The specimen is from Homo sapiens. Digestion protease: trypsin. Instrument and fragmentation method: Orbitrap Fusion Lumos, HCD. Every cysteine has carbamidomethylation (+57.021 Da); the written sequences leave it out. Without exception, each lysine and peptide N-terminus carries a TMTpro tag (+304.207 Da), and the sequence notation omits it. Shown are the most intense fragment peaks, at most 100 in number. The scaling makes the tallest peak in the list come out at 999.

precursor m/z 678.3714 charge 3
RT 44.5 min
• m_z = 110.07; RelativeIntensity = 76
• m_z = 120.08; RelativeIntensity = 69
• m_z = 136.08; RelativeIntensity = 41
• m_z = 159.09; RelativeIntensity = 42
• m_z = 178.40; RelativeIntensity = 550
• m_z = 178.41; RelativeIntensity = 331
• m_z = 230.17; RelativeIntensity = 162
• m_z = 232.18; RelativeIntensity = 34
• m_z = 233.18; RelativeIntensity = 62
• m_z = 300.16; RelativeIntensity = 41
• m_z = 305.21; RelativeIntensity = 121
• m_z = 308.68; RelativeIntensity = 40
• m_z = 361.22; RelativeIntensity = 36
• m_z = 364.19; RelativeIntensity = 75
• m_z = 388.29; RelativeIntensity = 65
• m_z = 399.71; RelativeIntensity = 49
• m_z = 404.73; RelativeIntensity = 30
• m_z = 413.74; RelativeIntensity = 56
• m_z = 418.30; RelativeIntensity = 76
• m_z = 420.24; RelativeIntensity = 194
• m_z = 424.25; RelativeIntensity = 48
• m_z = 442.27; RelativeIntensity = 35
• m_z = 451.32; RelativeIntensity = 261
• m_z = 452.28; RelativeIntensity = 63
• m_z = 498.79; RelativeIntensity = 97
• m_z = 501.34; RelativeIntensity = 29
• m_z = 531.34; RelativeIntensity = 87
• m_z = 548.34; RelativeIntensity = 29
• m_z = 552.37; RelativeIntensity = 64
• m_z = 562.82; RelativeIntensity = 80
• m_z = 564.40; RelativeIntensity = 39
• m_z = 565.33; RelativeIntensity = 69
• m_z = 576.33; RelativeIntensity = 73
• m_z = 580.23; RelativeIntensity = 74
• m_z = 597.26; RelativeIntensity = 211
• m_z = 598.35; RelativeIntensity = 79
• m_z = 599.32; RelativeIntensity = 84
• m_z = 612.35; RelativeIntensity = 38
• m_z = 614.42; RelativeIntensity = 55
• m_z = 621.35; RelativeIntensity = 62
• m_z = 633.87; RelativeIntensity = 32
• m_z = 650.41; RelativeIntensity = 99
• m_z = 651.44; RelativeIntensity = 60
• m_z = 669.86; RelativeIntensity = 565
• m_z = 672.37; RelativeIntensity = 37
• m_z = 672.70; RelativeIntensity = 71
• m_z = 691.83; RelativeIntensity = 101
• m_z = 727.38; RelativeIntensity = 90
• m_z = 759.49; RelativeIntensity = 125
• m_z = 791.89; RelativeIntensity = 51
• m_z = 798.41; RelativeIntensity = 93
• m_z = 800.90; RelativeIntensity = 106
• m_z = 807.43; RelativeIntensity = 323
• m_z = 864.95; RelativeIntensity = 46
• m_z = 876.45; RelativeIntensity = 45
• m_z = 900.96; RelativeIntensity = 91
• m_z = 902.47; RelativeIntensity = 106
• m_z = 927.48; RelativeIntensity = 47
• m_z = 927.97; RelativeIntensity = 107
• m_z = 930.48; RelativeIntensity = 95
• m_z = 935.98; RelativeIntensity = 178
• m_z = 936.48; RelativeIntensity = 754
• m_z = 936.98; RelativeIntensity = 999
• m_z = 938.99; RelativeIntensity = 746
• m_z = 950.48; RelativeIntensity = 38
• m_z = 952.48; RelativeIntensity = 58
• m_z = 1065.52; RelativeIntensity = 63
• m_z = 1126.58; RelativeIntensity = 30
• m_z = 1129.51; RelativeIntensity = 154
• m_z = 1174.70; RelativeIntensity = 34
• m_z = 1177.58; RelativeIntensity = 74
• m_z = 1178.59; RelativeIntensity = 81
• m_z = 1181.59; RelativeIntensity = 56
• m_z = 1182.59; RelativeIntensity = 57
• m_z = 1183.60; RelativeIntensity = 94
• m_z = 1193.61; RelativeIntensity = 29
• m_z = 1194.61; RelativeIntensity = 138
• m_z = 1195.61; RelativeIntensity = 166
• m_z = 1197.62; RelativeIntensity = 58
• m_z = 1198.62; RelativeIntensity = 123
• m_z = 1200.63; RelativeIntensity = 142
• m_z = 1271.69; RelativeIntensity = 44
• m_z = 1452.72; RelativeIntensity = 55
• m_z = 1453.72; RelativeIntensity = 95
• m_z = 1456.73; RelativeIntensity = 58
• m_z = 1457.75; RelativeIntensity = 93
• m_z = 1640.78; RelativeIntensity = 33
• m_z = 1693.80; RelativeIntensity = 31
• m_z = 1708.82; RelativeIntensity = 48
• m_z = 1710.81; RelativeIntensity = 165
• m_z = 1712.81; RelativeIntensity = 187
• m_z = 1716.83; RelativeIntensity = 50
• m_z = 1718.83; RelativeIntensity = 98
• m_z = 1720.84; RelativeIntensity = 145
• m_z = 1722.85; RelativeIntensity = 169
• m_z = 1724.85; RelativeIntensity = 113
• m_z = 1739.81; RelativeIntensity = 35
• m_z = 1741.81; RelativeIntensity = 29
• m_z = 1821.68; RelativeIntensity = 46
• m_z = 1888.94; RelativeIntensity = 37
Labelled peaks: 159.09 W immonium; 305.21 cleaved tag; 420.24 b_1; 451.32 y_1; 548.34 a_3; 552.37 y_2; 576.33 b_3; 651.44 y_3; 672.37 p-18^3; 672.70 p-17^3; 807.43 y_11^2; 876.45 b_5; 1271.69 y_8
Rank 1: DGVWNLQNEVTK plus a sodium ion in place of a proton (+21.982 Da), site not determined
Match confidence: 40%
Precursor neutral mass: 2032.092 Da